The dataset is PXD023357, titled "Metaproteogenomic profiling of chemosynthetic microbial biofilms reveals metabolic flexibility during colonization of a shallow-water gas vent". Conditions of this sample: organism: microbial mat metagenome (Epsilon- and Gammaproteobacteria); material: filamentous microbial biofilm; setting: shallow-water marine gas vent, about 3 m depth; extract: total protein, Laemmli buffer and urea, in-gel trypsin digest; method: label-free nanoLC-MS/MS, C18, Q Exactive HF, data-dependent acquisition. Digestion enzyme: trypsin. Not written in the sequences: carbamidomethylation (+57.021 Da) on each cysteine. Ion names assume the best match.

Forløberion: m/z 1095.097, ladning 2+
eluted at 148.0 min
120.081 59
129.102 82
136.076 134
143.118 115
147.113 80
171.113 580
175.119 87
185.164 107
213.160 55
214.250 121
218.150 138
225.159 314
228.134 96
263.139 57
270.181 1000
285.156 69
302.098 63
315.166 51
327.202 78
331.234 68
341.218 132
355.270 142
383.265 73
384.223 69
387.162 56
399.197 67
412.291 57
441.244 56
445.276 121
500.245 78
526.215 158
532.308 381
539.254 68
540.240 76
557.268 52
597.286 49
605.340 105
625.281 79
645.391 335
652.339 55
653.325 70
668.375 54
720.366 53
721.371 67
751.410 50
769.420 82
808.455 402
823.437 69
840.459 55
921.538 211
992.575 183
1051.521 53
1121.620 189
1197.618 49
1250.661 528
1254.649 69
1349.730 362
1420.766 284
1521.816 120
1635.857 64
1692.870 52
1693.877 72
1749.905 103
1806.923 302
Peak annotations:
147.113 y1 +K
218.150 y2 +A
331.234 y3 +I
445.276 y4 +N
532.308 y5 +S
645.391 y6 +L
808.455 y7 +Y
921.538 y8 +L
992.575 y9 +A
1121.620 y10 +E
1250.661 y11 +E
1349.730 y12 +V
1420.766 y13 +A
1521.816 y14 +T
1635.857 y15 +N
1692.870 y16 +G
1749.905 y17 +G
1806.923 y18 +G
171.113 b2 +VA
270.181 b3 +V
383.265 b4 +I
668.375 b8
769.420 b9 +T
840.459 b10 +A
1197.618 b13 +VEE
129.102 y1-H2O
751.410 b9-H2O
823.437 b10-NH3
143.118 a2
355.270 a4
185.164 int. VI-CO
213.160 int. VI
228.134 int. NI
285.156 int. IGGG
315.166 int. LSN
327.202 int. VIGG
341.218 int. AVIG
136.076 immonium Y
1693.877 y16+i
Hits:
1. VAVIGGGNTAVEEALYLSNIAK - 0.99
PTMs: none
Calculated mass: 2188.1739 Da
Explained intensity: 78%
Cleavages seen: 20 of 21
Neutral mass: 2188.179 Da
Residues the ladder does not order: V1-A2